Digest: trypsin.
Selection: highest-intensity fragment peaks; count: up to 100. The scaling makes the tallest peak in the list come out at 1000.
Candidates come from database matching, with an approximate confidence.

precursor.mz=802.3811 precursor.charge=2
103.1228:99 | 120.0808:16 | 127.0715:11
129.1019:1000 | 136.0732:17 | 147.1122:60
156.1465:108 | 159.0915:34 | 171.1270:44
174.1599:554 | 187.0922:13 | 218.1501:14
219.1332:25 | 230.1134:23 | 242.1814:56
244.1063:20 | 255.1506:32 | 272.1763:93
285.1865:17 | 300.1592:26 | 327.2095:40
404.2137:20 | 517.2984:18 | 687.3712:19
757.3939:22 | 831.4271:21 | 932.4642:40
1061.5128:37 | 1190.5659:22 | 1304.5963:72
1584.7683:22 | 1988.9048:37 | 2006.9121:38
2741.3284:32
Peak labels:
* 129.10 = y1-H2O
* 147.11 = y1
* 159.09 = immonium W
* 218.15 = y2
* 272.18 = a2
* 404.21 = y4
* 517.30 = y5
* 831.43 = y8
* 932.46 = y9
* 1061.51 = y10
* 1190.57 = y11
* 1304.60 = y12
Best candidate: WINEETNEALGEAK
Reliability: almost certain
Mods: none
Formula: C69H106N18O26
Calculated monoisotopic mass: 1602.7526 Da
Precursor mass error: -3.1 ppm
Share of listed intensity explained: 53%
Cleavages seen: 9 of 13
Precursor neutral mass: 1602.748 Da